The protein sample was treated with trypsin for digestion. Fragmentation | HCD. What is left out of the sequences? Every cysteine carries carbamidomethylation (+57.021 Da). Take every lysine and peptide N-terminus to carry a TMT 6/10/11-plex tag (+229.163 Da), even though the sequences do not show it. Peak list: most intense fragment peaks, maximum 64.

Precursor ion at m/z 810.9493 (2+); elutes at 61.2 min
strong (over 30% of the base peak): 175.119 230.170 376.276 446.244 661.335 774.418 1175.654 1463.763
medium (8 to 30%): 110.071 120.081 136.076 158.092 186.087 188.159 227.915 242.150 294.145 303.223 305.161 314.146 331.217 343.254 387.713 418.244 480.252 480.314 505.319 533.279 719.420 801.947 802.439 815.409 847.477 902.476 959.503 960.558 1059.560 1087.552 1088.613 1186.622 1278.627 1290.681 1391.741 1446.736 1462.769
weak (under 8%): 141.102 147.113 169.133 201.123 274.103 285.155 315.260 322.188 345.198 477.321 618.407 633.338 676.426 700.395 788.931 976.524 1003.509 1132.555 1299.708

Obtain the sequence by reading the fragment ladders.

The precursor appears at m/z 810.9493 with charge 2+; its neutral mass is 1619.884 Da.

y series | from C-terminus | start H2O + H+ (19.018):
y1 175.119: +156.101 = R
y2 322.188: +147.069 = F
y(n) 719.420: +397.232 = an unread stretch
y(n) 847.477: +128.057 = Q
y(n) 960.558: +113.081 = L/I
y(n) 1088.613: +128.055 = Q
y(n) 1175.654: +87.041 = S
y(n) 1290.681: +115.027 = D
How far from the last y ion to MH+? 330.21 = T with the terminal +229.16

Start at 1.007 (a proton) and follow the b series from the N-terminus:
b1 331.217: +330.210 = T with the terminal +229.16
b2 446.244: +115.027 = D
b3 533.279: +87.035 = S
b4 661.335: +128.056 = Q
b5 774.418: +113.083 = L/I
b6 902.476: +128.058 = Q
b7 959.503: +57.027 = G
b8 1087.552: +128.049 = Q
b9 1186.622: +99.070 = V
b10 1299.708: +113.086 = L/I
MH+ less water exceeds the last b ion by 303.17, corresponding to tentatively F + R, order unknown

matched_peptide = TDSQLQGQVLFR; calculated_mass = 1619.883 Da. The ladders do not distinguish L from I.

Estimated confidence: very strong
Interpreted peaks:
  175.119 y1
  322.188 y2
  719.420 y6
  847.477 y7
  960.558 y8
  1088.613 y9
  1175.654 y10
  1290.681 y11
  331.217 b1
  446.244 b2
  533.279 b3
  661.335 b4
  774.418 b5
  902.476 b6
  959.503 b7
  1087.552 b8
  1186.622 b9
  1299.708 b10
  158.092 y1-NH3
  305.161 y2-NH3
  303.223 a1
  418.244 a2
  633.338 a4
  1059.560 a8
  801.947 p-H2O++
  802.439 p-NH3++
  186.087 QG internal
  242.150 QL internal
  285.155 GQV internal
  314.146 QGQ internal
  120.081 immonium F
  230.170 whole tag